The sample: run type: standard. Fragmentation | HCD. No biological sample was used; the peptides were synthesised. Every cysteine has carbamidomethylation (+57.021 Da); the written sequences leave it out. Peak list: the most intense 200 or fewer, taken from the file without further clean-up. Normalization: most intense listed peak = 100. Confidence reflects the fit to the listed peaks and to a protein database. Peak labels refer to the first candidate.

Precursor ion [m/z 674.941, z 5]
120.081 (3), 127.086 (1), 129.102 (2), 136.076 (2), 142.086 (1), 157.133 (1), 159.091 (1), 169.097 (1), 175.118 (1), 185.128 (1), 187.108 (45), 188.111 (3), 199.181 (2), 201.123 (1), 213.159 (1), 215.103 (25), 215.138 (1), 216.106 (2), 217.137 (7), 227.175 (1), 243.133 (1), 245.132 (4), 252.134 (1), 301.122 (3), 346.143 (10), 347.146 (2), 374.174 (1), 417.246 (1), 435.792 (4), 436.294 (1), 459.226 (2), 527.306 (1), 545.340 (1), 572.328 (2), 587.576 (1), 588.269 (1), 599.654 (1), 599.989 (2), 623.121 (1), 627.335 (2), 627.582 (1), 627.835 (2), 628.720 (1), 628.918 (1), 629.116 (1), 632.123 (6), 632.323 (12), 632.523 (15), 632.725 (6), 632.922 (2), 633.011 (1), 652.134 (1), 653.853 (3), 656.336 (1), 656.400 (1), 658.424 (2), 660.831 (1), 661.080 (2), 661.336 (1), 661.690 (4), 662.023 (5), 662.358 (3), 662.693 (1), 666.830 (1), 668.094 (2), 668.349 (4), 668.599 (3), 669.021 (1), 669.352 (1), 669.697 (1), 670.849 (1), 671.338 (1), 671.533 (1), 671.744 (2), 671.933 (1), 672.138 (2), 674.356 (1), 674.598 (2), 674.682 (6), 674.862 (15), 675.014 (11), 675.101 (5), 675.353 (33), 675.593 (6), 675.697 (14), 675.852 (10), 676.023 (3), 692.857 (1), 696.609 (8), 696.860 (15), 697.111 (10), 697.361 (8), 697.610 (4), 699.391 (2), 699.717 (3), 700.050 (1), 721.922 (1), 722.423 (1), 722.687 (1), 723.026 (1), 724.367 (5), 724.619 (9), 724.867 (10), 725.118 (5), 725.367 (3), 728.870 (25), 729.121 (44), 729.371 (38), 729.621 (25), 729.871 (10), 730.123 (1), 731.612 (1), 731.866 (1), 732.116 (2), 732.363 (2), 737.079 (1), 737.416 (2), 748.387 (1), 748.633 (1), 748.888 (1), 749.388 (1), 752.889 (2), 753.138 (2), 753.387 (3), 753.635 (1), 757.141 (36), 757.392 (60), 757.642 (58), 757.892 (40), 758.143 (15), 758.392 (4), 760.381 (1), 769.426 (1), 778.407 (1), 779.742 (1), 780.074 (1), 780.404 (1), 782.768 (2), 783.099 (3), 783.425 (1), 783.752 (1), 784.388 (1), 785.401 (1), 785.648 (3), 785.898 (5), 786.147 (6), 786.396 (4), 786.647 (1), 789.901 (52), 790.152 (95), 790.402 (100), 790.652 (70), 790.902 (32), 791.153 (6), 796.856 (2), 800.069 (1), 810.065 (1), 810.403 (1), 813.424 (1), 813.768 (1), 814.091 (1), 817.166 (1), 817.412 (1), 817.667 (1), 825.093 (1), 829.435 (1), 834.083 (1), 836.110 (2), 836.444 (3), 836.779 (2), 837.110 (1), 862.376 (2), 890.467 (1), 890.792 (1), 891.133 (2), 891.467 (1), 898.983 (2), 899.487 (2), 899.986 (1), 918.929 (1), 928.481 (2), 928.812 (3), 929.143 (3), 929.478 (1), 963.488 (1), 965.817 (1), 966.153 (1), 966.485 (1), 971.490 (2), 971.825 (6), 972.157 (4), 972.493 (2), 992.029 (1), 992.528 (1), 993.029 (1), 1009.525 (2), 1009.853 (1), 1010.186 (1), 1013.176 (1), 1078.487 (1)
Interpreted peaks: 136.076 Y immonium, 175.118 y1, 187.108 a2, 188.111 a2 M+1, 215.103 b2, 216.106 b2 M+1, 346.143 b3, 347.146 b3 M+1, 417.246 y3, 435.792 y7^2, 436.294 y7^2 M+1, 459.226 b4, 527.306 y13^3, 545.340 y4, 588.269 b5, 599.654 y15^3, 599.989 y15^3 M+1, 632.123 y26^5, 632.323 y26^5 M+1, 632.523 y26^5 M+2, 632.725 y26^5 M+3, 656.400 y11^2, 658.424 y5, 661.690 y17^3, 662.023 y17^3 M+1, 662.358 y17^3 M+2, 662.693 y17^3 M+3, 671.338 precursor-H2O^5, 671.533 precursor-NH3^5, 699.391 y18^3, 721.922 y12^2, 722.423 y12^2 M+1, 737.079 y19^3, 737.416 y19^3 M+1, 782.768 y20^3, 783.099 y20^3 M+1, 836.110 y21^3, 836.444 y21^3 M+1, 836.779 y21^3 M+2, 837.110 y21^3 M+3, 890.467 y22^3, 898.983 y15^2, 899.487 y15^2 M+1, 899.986 y15^2 M+2, 928.481 y23^3, 928.812 y23^3 M+1, 929.143 y23^3 M+2, 929.478 y23^3 M+3, 971.490 y24^3, 971.825 y24^3 M+1, 972.157 y24^3 M+2, 972.493 y24^3 M+3, 992.029 y17^2, 992.528 y17^2 M+1, 993.029 y17^2 M+2
Assignment: DVMLENYCHLISVGCHMTKPDVILKLER (0.90)
Calculated mass: 3369.6706 Da | Intensity explained: 17% | Bonds covered: 19 of 27 | Observed mass: 3369.669 Da | Stretches of unproven order: D1-V2, S12-V13, G14-C15, T18-D21, V22-I23, L26-E27